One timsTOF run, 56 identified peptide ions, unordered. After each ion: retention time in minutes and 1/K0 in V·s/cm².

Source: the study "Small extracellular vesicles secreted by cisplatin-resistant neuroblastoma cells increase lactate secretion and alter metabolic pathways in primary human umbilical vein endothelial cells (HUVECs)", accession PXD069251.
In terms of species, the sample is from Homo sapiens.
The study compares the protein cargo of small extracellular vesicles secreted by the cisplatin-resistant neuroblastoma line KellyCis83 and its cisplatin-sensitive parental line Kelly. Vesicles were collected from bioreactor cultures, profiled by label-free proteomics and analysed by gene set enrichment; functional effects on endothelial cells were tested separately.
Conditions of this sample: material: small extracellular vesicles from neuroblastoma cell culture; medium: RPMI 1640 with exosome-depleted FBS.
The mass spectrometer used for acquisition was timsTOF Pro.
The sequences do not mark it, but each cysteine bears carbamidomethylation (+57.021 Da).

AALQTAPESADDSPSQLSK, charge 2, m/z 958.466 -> 1/K0 1.128, RT 21.2 min
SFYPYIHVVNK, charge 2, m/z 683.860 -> 1/K0 0.990, RT 28.6 min
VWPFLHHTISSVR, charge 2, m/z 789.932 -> 1/K0 1.096, RT 29.4 min
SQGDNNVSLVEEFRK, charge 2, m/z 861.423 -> 1/K0 1.066, RT 25.9 min
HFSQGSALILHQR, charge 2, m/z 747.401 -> 1/K0 1.079, RT 16.7 min
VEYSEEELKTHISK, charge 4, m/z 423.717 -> 1/K0 0.769, RT 17.5 min
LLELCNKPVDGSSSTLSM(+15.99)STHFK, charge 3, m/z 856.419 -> 1/K0 1.101, RT 27.9 min
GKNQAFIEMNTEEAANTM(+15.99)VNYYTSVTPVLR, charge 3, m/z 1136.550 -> 1/K0 1.087, RT 49.2 min
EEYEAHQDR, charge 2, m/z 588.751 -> 1/K0 0.881, RT 8.8 min
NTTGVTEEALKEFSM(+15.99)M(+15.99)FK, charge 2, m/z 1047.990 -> 1/K0 1.294, RT 42.7 min
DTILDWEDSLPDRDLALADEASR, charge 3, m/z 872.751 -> 1/K0 0.964, RT 50.5 min
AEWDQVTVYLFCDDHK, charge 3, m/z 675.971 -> 1/K0 0.914, RT 45.7 min
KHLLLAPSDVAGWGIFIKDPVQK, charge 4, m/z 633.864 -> 1/K0 0.919, RT 43.2 min
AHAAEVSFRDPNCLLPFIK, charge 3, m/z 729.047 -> 1/K0 0.905, RT 39.9 min
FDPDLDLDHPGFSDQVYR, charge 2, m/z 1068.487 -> 1/K0 1.198, RT 38.0 min
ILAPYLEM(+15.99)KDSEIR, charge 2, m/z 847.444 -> 1/K0 1.143, RT 28.3 min
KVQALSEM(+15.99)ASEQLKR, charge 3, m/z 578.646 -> 1/K0 0.861, RT 14.6 min
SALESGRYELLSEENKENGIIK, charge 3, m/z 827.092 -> 1/K0 1.042, RT 29.6 min
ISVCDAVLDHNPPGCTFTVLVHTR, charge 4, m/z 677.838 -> 1/K0 0.945, RT 40.0 min
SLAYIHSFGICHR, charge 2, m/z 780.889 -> 1/K0 1.058, RT 25.2 min
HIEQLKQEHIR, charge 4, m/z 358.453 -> 1/K0 0.715, RT 9.7 min
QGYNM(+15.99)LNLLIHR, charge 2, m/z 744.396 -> 1/K0 1.029, RT 31.3 min
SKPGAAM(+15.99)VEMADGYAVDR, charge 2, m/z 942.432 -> 1/K0 1.106, RT 21.1 min
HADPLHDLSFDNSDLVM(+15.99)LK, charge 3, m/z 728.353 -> 1/K0 0.930, RT 39.6 min
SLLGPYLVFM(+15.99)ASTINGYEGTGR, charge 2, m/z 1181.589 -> 1/K0 1.274, RT 52.9 min
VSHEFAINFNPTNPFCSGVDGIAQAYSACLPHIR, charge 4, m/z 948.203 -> 1/K0 1.070, RT 52.0 min
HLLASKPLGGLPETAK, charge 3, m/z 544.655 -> 1/K0 0.903, RT 22.0 min
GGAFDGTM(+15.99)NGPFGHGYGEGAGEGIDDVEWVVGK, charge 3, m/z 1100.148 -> 1/K0 1.056, RT 44.9 min
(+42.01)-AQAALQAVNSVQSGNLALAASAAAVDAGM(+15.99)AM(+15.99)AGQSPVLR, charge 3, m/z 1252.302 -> 1/K0 1.409, RT 51.8 min
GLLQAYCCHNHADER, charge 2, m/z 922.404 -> 1/K0 1.122, RT 15.5 min
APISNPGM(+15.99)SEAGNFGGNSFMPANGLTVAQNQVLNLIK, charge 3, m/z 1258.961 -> 1/K0 1.181, RT 57.2 min
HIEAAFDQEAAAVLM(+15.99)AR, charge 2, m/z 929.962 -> 1/K0 1.136, RT 38.0 min
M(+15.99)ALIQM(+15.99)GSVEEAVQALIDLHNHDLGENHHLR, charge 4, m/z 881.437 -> 1/K0 1.057, RT 45.9 min
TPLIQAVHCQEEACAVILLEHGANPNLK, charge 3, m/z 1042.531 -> 1/K0 1.228, RT 41.9 min
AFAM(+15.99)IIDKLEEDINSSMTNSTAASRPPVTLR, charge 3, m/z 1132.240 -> 1/K0 1.187, RT 52.6 min
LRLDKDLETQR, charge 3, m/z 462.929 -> 1/K0 0.800, RT 16.0 min
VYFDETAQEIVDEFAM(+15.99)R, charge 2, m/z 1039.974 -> 1/K0 1.181, RT 54.3 min
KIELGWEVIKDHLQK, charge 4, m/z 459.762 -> 1/K0 0.765, RT 33.5 min
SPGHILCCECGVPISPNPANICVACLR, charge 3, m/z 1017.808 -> 1/K0 1.024, RT 40.1 min
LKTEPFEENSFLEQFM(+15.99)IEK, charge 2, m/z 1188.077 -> 1/K0 1.262, RT 45.7 min
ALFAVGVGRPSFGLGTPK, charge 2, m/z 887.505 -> 1/K0 1.174, RT 39.2 min
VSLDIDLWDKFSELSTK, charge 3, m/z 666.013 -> 1/K0 0.861, RT 52.1 min
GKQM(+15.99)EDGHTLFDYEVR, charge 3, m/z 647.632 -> 1/K0 0.861, RT 23.6 min
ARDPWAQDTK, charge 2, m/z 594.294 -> 1/K0 0.900, RT 11.7 min
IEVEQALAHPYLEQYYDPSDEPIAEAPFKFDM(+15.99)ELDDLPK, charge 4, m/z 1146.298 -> 1/K0 1.198, RT 53.8 min
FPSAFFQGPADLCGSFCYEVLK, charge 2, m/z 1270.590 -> 1/K0 1.310, RT 54.5 min
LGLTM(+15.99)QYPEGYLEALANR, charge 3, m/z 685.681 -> 1/K0 0.955, RT 46.1 min
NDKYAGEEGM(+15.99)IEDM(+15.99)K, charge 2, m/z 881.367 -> 1/K0 1.056, RT 13.2 min
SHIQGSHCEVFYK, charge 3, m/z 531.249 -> 1/K0 0.822, RT 11.8 min
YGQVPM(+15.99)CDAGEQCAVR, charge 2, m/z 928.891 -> 1/K0 1.085, RT 17.9 min
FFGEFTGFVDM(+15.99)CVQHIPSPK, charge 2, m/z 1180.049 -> 1/K0 1.388, RT 46.4 min
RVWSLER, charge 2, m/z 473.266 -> 1/K0 0.808, RT 15.9 min
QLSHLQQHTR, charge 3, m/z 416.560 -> 1/K0 0.740, RT 8.8 min
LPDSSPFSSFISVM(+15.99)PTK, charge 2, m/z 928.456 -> 1/K0 1.137, RT 45.3 min
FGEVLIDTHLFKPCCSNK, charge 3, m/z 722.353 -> 1/K0 0.941, RT 36.1 min
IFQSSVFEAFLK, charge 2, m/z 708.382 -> 1/K0 1.013, RT 51.0 min